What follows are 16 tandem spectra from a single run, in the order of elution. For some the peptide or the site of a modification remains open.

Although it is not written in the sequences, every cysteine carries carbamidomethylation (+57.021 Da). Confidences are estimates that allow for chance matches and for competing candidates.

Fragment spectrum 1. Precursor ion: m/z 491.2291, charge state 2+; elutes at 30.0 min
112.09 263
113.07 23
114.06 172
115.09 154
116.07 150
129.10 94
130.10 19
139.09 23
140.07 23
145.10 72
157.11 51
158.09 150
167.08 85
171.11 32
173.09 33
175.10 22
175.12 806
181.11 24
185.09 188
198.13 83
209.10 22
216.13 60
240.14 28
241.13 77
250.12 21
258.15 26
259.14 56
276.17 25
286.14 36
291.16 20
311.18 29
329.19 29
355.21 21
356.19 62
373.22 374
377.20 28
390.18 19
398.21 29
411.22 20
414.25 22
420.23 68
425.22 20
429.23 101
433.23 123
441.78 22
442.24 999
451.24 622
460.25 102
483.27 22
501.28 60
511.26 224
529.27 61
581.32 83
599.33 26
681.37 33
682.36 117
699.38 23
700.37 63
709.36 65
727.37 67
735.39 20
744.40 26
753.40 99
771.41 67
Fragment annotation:
175.12	y1
276.17	y2
373.22	y3
114.06	b1
185.09	b2
286.14	b3
442.24	b4
157.11	y1-H2O
158.09	y1-NH3
259.14	y2-NH3
355.21	y3-H2O
356.19	y3-NH3
699.38	y6-H3PO4
390.18	y6-H2O²⁺
167.08	b2-H2O
425.22	b4-NH3
511.26	b5-H3PO4
709.36	b7-H3PO4
258.15	a3
414.25	a4
145.10	int AT-CO
173.09	int AT
311.18	int ATR-H2O
329.19	int ATR
112.09	imm(R-NH3)
ID: (ac)-AATRS(ph)PTR (prob. 75%) / (ac)-AAT(ph)RSPTR (prob. 20%)
Positional isomers that this scan does not fully resolve.
Taxon: Homo sapiens

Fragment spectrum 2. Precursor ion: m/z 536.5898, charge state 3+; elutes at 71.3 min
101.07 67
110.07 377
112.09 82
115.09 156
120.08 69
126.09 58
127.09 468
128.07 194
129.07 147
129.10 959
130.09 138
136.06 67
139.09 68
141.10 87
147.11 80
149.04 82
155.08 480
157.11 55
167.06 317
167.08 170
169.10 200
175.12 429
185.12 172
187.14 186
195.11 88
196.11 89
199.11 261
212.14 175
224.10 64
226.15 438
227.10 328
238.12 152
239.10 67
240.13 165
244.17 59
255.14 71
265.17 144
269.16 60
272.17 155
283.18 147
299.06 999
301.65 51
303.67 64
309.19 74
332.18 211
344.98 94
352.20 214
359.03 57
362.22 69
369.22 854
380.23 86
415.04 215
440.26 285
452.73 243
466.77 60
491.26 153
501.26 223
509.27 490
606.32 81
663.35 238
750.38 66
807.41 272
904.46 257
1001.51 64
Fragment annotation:
175.12	y1
272.17	y2
369.22	y3
185.12	y3²⁺
440.26	y4
269.16	y5²⁺
155.08	b2
283.18	b3
380.23	b4
509.27	b5
255.14	b5²⁺
606.32	b6
303.67	b6²⁺
352.20	b7²⁺
904.46	b10
452.73	b10²⁺
157.11	y1-H2O
663.35	y7-H3PO4
332.18	y7-H3PO4²⁺
750.38	y8-H3PO4
807.41	y9-H3PO4
1001.51	y11-H3PO4
501.26	y11-H3PO4²⁺
265.17	b3-H2O
362.22	b4-H2O
491.26	b5-H2O
127.09	a2
141.10	int PA-CO
169.10	int PA
195.11	int PP
199.11	int PE-CO
226.15	int PK
227.10	int PE
112.09	imm(R-NH3)
ID: GPKPEPPGSGS(ph)PAPPR (prob. 75%) / GPKPEPPGS(ph)GSPAPPR (prob. 20%)
Positional isomers that this scan does not fully resolve.
Taxon: Homo sapiens

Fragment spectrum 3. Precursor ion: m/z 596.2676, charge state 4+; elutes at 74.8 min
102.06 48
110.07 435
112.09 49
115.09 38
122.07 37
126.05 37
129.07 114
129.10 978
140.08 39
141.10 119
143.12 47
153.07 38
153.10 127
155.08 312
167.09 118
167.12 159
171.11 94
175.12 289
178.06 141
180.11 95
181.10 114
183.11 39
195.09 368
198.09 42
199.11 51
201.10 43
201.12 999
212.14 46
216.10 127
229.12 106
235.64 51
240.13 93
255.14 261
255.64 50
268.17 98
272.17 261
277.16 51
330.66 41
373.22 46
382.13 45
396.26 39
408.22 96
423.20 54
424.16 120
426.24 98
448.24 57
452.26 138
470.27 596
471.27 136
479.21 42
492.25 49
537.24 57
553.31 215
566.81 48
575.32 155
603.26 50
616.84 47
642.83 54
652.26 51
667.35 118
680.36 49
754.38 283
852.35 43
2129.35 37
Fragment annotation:
175.12	y1
272.17	y2
373.22	y3
470.27	y4
235.64	y4²⁺
852.35	y7
229.12	b2
423.20	b4
537.24	b5
652.26	b6
255.14	y2-NH3
452.26	y4-H2O
553.31	y5-H3PO4
277.16	y5-H3PO4²⁺
667.35	y6-H3PO4
754.38	y7-H3PO4
575.32	y11-H3PO4²⁺
201.12	a2
143.12	int LG-CO
155.08	int PG
167.09	int GH-CO
171.11	int LG
181.10	int PT-H2O
195.09	int GH
199.11	int PT
268.17	int PGL
396.26	int PGLK
424.16	int GHND
110.07	imm(H)
112.09	imm(R-NH3)
ID: DLGHNDKSST(ph)PGLKSNT(ph)PTPR (prob. 55%) / DLGHNDKSS(ph)TPGLKSNT(ph)PTPR (prob. 25%) / DLGHNDKS(ph)STPGLKSNT(ph)PTPR (prob. 20%)
Positional isomers that this scan does not fully resolve.
Taxon: Homo sapiens

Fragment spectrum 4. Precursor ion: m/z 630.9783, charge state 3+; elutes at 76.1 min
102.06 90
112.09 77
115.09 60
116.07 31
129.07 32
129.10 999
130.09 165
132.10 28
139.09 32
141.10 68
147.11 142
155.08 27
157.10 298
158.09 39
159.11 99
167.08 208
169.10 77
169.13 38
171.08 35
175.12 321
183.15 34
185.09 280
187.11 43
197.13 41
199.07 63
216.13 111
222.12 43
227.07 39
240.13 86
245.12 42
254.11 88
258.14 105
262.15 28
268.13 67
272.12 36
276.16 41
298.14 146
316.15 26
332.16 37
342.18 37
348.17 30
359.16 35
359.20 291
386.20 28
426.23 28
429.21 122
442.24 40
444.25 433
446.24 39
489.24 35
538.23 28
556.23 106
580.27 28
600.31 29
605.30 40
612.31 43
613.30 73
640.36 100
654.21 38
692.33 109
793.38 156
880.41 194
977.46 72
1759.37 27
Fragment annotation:
147.11	y1
276.16	y2
444.25	y4
640.36	y6
258.14	b2
654.21	b6
129.10	y1-H2O
130.09	y1-NH3
426.23	y4-H2O
240.13	b2-H2O
298.14	b3-NH3
556.23	b6-H3PO4
102.06	imm(E)
ID: KEGS(ph)DGPLATSKPVPAEK (prob. 75%) / KEGSDGPLATS(ph)KPVPAEK (prob. 10%) / anything else (prob. 15%)
Positional isomers that this scan does not fully resolve.
Taxon: Homo sapiens

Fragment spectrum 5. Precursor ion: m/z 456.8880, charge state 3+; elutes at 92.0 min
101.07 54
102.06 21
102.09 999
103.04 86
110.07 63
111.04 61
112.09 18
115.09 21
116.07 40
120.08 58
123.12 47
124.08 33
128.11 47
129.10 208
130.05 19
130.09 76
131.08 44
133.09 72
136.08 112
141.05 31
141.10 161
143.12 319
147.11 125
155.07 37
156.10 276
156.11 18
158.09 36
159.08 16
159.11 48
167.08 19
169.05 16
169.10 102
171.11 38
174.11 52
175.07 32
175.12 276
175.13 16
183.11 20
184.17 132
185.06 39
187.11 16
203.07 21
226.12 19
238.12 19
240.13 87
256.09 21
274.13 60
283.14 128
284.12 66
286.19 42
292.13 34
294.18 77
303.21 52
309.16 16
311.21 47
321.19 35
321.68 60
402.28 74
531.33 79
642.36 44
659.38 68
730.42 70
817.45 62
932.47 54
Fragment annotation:
175.12	y1
303.21	y2
402.28	y3
531.33	y4
659.38	y5
730.42	y6
817.45	y7
932.47	y8
171.11	b2
158.09	y1-NH3
286.19	y2-NH3
642.36	y5-NH3
321.19	y5-H2O²⁺
321.68	y5-NH3²⁺
240.13	b3-H3PO4
143.12	a2
101.07	imm(Q)
102.06	imm(E)
112.09	imm(R-NH3)
ID: GLS(ph)VDSAQEVKR (prob. 99%)
Formula: C53H94N17O23P
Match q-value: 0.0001
Taxon: Homo sapiens

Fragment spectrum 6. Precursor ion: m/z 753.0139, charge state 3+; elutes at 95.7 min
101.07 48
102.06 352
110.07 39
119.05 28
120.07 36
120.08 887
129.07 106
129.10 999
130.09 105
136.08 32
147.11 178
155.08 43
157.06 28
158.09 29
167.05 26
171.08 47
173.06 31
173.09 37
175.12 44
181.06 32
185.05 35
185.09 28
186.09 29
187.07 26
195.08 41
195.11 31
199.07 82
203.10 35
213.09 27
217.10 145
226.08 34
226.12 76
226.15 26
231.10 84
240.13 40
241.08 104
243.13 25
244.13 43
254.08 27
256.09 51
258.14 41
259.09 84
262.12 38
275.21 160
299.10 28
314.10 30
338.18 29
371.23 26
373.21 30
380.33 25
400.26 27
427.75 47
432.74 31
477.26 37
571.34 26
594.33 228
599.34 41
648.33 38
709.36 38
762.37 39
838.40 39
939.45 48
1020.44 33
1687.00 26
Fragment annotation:
147.11	y1
275.21	y2
477.26	y4
648.33	y6
762.37	y7
371.23	b3
599.34	b5
129.10	y1-H2O
130.09	y1-NH3
373.21	y3-NH3
571.34	a5
102.06	imm(E)
ID: KLEEVLS(ph)TEGAEENGNSDKK (prob. 55%) / KLEEVLST(ph)EGAEENGNSDKK (prob. 35%)
Positional isomers that this scan does not fully resolve.
Taxon: Homo sapiens

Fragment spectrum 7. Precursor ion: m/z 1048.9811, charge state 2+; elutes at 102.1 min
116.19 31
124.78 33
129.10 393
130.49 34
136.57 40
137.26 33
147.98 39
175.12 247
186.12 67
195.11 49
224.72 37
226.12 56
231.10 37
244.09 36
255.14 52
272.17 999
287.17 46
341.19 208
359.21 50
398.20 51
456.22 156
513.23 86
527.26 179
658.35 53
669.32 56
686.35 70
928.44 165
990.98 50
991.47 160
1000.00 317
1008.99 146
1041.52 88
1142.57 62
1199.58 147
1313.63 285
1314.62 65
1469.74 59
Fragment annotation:
175.12	y1
272.17	y2
186.12	b2
287.17	b3
686.35	b7
255.14	y2-NH3
341.19	y3-H3PO4
456.22	y4-H3PO4
527.26	y5-H3PO4
928.44	y9-H3PO4
1041.52	y10-H3PO4
1313.63	y13-H3PO4
1469.74	y15-H3PO4
398.20	b4-H2O
513.23	b5-NH3
669.32	b7-NH3
658.35	a7
1000.00	prec-H3PO4²⁺
231.10	int TE
244.09	int EN
ID: KGTENGVNGTLTSNVADS(ph)PR (prob. 99%)
Formula: C81H138N27O36P
Taxon: Homo sapiens

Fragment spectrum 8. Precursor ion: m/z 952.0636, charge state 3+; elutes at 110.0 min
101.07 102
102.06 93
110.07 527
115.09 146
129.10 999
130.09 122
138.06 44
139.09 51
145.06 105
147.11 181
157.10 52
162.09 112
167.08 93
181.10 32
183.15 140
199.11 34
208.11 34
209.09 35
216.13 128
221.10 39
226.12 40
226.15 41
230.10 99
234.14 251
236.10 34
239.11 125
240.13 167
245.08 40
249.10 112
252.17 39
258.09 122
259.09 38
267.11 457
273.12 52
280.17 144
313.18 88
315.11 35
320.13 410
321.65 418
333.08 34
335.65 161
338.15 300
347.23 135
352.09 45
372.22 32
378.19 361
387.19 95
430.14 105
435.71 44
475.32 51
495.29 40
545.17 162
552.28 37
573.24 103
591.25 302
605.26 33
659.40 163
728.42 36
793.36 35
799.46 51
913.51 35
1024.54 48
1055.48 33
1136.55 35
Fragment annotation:
147.11	y1
234.14	y2
347.23	y3
475.32	y4
659.40	y6
267.11	b2
338.15	b3
129.10	y1-H2O
130.09	y1-NH3
216.13	y2-H2O
728.42	y7-H3PO4
799.46	y8-H3PO4
913.51	y9-H3PO4
249.10	b2-H2O
320.13	b3-H2O
591.25	b6-H3PO4
239.11	a2
145.06	int SG
226.12	int QP
230.10	int PC-CO
258.09	int PC
273.12	int SGQ
313.18	int PSK
315.11	int PCG
333.08	int CGD
352.09	int PSS(ph)
430.14	int PCGD
545.17	int PCGDD
101.07	imm(Q)
102.06	imm(E)
110.07	imm(H)
ID: HEAPSS(ph)PISGQPCGDDQNAS(ph)PSKLSK (prob. 65%) / HEAPS(ph)SPISGQPCGDDQNAS(ph)PSKLSK (prob. 15%) / HEAPSSPIS(ph)GQPCGDDQNAS(ph)PSKLSK (prob. 10%)
Positional isomers that this scan does not fully resolve.
Taxon: Homo sapiens

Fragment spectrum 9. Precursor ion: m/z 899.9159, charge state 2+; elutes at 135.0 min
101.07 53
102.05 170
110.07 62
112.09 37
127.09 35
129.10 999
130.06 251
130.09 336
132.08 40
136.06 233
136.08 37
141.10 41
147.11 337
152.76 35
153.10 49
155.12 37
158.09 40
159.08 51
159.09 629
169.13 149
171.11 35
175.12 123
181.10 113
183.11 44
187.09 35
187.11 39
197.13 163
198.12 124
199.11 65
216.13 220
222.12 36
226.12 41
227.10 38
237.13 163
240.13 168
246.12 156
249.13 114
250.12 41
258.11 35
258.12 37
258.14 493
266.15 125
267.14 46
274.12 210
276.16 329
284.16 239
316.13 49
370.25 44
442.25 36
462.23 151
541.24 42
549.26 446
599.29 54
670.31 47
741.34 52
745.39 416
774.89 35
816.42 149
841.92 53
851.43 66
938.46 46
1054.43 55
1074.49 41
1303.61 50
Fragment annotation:
147.11	y1
276.16	y2
462.23	y3
549.26	y4
745.39	y6
816.42	y7
1074.49	y9
1303.61	y11
216.13	b2
129.10	y1-H2O
130.09	y1-NH3
258.14	y2-H2O
198.12	b2-H2O
199.11	b2-NH3
169.13	int PV-CO
187.11	int VS
197.13	int PV
246.12	int SW-CO
258.11	int QE
266.15	int PVS-H2O
274.12	int SW
284.16	int PVS
316.13	int WE
101.07	imm(Q)
102.05	imm(E)
159.09	imm(W)
ID: KSS(ph)LTQEEAPVSWEK (prob. 75%) / KS(ph)SLTQEEAPVSWEK (prob. 15%) / KSSLT(ph)QEEAPVSWEK (prob. 5%)
Positional isomers that this scan does not fully resolve.
Taxon: Homo sapiens

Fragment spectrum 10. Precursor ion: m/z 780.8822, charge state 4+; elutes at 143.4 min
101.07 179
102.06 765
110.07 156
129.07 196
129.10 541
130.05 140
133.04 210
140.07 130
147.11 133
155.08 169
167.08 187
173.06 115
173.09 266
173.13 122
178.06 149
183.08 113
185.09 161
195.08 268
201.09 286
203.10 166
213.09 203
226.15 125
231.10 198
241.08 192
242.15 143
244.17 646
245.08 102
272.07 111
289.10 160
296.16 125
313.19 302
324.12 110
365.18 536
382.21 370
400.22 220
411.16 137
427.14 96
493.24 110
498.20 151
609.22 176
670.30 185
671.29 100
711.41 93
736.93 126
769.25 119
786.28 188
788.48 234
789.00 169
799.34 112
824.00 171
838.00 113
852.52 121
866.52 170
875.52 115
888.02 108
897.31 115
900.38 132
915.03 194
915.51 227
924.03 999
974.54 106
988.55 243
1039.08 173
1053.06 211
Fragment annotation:
147.11	y1
244.17	y2
411.16	y3
498.20	y4
786.28	y6
201.09	b2
711.41	b6
838.00	b15²⁺
866.52	b16²⁺
924.03	b17²⁺
988.55	b18²⁺
1053.06	b19²⁺
129.10	y1-H2O
226.15	y2-H2O
313.19	y3-H3PO4
400.22	y4-H3PO4
609.22	y5-NH3
769.25	y6-NH3
183.08	b2-H2O
296.16	b3-H2O
736.93	b13-H2O²⁺
915.03	b17-H2O²⁺
915.51	b17-NH3²⁺
102.06	a1
173.09	a2
129.07	int AG
173.06	int GD
203.10	int ET-CO
213.09	int ET-H2O
231.10	int ET
242.15	int LQ
245.08	int DE
289.10	int CQ
101.07	imm(Q)
133.04	imm(C(cam))
ID: EALQLRPTRKPLSLAGDEETECQSS(ph)PK (prob. 85%) / anything else (prob. 15%)
Formula: C127H215N38O49PS
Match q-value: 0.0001
Taxon: Homo sapiens

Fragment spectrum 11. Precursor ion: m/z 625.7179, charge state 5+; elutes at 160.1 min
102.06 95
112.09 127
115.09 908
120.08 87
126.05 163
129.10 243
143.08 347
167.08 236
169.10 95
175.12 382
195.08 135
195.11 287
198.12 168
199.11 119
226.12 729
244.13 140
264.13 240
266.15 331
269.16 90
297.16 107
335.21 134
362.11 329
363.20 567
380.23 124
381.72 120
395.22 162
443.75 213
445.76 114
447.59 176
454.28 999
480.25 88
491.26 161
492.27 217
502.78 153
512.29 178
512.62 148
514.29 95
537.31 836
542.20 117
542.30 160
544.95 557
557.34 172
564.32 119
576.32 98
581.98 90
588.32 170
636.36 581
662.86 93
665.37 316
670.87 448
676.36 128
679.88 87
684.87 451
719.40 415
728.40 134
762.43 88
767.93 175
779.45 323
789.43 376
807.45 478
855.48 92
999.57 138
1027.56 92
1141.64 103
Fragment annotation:
175.12	y1
557.34	y5
454.28	y8²⁺
143.08	b2
244.13	b3
542.30	b6
807.45	b9
445.76	y8-NH3²⁺
537.31	y10-H3PO4²⁺
636.36	y12-H3PO4²⁺
226.12	b3-H2O
297.16	b4-H2O
789.43	b9-H2O
395.22	b9-H2O²⁺
443.75	b10-H2O²⁺
492.27	b11-H2O²⁺
576.32	b13-H2O²⁺
115.09	a2
779.45	a9
169.10	int PA
195.11	int PP
199.11	int PT
266.15	int PPA
362.11	int PPS(ph)
363.20	int PPAP
491.26	int PPAPQ
588.32	int PPPAPQ
112.09	imm(R-NH3)
ID: AATAARPPAPPPAPQPPS(ph)PTPS(ph)PPRPTLAR (prob. 50%) / AAT(ph)AARPPAPPPAPQPPSPTPS(ph)PPRPTLAR (prob. 35%) / anything else (prob. 15%)
Positional isomers that this scan does not fully resolve.
Taxon: Homo sapiens

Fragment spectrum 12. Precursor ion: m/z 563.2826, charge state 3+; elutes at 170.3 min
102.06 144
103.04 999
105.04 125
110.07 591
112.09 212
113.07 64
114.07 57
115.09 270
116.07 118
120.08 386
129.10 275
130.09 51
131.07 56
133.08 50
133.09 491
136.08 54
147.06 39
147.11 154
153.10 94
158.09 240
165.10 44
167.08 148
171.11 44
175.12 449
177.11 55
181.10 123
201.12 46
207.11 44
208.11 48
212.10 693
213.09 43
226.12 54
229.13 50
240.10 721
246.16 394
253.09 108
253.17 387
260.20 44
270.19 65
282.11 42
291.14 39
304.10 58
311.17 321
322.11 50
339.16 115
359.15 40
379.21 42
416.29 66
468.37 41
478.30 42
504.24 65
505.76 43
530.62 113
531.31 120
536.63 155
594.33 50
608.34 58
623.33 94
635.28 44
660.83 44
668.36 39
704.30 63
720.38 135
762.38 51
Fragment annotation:
175.12	y1
246.16	y2
504.24	y4
635.28	y5
270.19	b2
158.09	y1-NH3
229.13	y2-NH3
704.30	y6-H3PO4
253.17	b2-NH3
478.30	b8-H3PO4²⁺
608.34	b10-H3PO4²⁺
530.62	prec-H3PO4³⁺
102.06	imm(E)
112.09	imm(R-NH3)
120.08	imm(F)
ID: LRLLSFRS(ph)MEEAR (prob. 80%) / LRLLS(ph)FRSMEEAR (prob. 20%)
Positional isomers that this scan does not fully resolve.
Taxon: Homo sapiens

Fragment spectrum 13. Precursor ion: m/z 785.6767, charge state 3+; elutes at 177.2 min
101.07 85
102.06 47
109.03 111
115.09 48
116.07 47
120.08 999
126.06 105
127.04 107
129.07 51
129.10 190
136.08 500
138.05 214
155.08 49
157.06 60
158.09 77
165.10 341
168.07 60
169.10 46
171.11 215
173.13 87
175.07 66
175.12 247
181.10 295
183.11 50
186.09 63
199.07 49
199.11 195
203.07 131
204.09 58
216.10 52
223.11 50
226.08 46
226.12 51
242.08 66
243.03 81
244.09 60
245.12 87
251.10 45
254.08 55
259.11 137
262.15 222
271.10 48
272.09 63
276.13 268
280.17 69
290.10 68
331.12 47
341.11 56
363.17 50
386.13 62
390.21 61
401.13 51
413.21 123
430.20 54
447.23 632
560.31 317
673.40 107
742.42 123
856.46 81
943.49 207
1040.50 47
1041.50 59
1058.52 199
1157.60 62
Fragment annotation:
175.12	y1
262.15	y2
390.21	y3
447.23	y4
560.31	y5
673.40	y6
276.13	b2
363.17	b3
158.09	y1-NH3
245.12	y2-NH3
430.20	y4-NH3
742.42	y7-H3PO4
856.46	y8-H3PO4
943.49	y9-H3PO4
1058.52	y10-H3PO4
1157.60	y11-H3PO4
259.11	b2-NH3
157.06	int SS-H2O
171.11	int LG
175.07	int SS
181.10	int PT-H2O
199.11	int PT
203.07	int SD
216.10	int QS
223.11	int SY-CO
251.10	int SY
272.09	int SDS-H2O
290.10	int SDS
331.12	int QSD
101.07	imm(Q)
120.08	imm(F)
136.08	imm(Y)
ID: FQSDSSSYPTVDSNS(ph)LLGQSR (prob. 98%)
Formula: C95H148N27O41P
Taxon: Homo sapiens

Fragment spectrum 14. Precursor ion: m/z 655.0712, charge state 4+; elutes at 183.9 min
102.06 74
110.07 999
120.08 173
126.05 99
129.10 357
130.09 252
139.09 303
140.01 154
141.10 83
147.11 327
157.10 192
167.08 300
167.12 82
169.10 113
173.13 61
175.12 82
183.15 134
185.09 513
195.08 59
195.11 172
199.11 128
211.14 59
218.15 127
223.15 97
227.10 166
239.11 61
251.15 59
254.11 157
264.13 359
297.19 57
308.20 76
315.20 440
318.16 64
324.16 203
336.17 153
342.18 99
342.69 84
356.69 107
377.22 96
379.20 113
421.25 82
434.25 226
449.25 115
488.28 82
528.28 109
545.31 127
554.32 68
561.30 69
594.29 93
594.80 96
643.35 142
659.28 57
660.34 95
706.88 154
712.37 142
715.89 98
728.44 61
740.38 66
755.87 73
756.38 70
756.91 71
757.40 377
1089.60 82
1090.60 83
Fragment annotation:
147.11	y1
218.15	y2
315.20	y3
755.87	y13²⁺
185.09	b2
659.28	b6
129.10	y1-H2O
130.09	y1-NH3
297.19	y3-H2O
545.31	y10-H3PO4²⁺
706.88	y13-H3PO4²⁺
167.08	b2-H2O
254.11	b3-H3PO4
561.30	b6-H3PO4
157.10	a2
141.10	int PA-CO
167.12	int PP-CO
169.10	int PA
183.15	int PL-CO
195.11	int PP
199.11	int PT
211.14	int PL
223.15	int HI-CO
227.10	int PE
239.11	int TH
251.15	int HI
308.20	int PPL
318.16	int PTH-H2O
324.16	int PPE
336.17	int PTH
342.18	int PPF
449.25	int LPTH
643.35	int PPLPTH
102.06	imm(E)
110.07	imm(H)
120.08	imm(F)
ID: SPS(ph)PPLPTHIPPEPPRT(ph)PPFPAK (prob. 70%) / S(ph)PSPPLPTHIPPEPPRT(ph)PPFPAK (prob. 20%) / anything else (prob. 10%)
Positional isomers that this scan does not fully resolve.
Taxon: Homo sapiens

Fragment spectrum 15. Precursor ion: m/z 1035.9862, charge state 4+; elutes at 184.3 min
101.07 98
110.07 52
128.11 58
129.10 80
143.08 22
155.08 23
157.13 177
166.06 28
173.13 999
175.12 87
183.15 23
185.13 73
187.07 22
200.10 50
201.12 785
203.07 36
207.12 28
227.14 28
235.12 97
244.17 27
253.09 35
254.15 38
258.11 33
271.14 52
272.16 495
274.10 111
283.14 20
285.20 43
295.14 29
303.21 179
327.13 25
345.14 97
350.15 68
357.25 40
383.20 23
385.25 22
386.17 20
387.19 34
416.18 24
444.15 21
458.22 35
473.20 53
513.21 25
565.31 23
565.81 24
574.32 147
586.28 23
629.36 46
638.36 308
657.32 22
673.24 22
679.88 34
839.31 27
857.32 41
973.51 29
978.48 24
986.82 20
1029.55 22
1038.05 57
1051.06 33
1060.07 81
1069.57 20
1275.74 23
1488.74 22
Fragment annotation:
303.21	y2
638.36	y11²⁺
201.12	b2
272.16	b3
385.25	b4
129.10	y1-H2O
285.20	y2-H2O
629.36	y11-H2O²⁺
679.88	y12-H3PO4²⁺
1060.07	y20-H3PO4²⁺
254.15	b3-H2O
173.13	a2
244.17	a3
357.25	a4
143.08	int AA
155.08	int PG
157.13	int AI-CO
185.13	int AI
187.07	int DA
200.10	int AQ
203.07	int SD
207.12	int PH-CO
235.12	int PH
253.09	int HD
258.11	int DAA
271.14	int AAQ
274.10	int SDA
345.14	int SDAA
350.15	int PHD
386.17	int DAAQ
387.19	int AISD
513.21	int PHDY
673.24	int PHDYC
101.07	imm(Q)
110.07	imm(H)
ID: TVAISDAAQLPHDYCTT(ph)PGGTLFSTT(ph)PGGTRIIYDRK (prob. 20%) / TVAIS(ph)DAAQLPHDYCTTPGGTLFSTT(ph)PGGTRIIYDRK (prob. 15%) / TVAISDAAQLPHDYCT(ph)TPGGTLFSTT(ph)PGGTRIIYDRK (prob. 5%) / anything else (prob. 60%)
Positional isomers that this scan does not fully resolve.

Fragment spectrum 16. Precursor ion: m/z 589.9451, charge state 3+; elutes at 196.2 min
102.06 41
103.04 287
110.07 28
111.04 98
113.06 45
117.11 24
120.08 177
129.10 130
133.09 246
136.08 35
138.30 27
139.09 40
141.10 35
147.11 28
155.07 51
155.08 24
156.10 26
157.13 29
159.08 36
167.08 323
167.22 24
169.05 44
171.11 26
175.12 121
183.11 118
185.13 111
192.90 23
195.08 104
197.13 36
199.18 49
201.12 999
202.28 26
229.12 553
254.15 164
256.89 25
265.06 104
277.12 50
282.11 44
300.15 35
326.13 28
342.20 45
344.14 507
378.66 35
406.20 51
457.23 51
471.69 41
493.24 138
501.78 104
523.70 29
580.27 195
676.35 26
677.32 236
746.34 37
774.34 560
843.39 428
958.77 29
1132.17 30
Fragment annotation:
175.12	y1
406.20	y4
493.24	y5
580.27	y6
677.32	y7
229.12	b2
344.14	b3
457.23	b4
746.34	y8-H3PO4
843.39	y9-H3PO4
326.13	b3-H2O
201.12	a2
157.13	int LA-CO
159.08	int AS
185.13	int LA
197.13	int VP
265.06	int PS(ph)
342.20	int LDL
ID: DLDLLASVPS(ph)PSSSGSR (prob. 90%) / DLDLLAS(ph)VPSPSSSGSR (prob. 5%)
Positional isomers that this scan does not fully resolve.
Formula: C70H119N20O31P
Taxon: Homo sapiens

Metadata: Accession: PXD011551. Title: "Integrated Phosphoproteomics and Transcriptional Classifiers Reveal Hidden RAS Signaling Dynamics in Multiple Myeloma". The sample is from Homo sapiens. Phosphoproteomics of human multiple myeloma cell lines to study RAS-related signaling. Here two lines, MM.1S and AMO-1, are profiled in three biological replicates each, label-free. For digestion, trypsin was used. The peptide ions were fragmented by HCD; the mass spectrometer was Q Exactive Plus.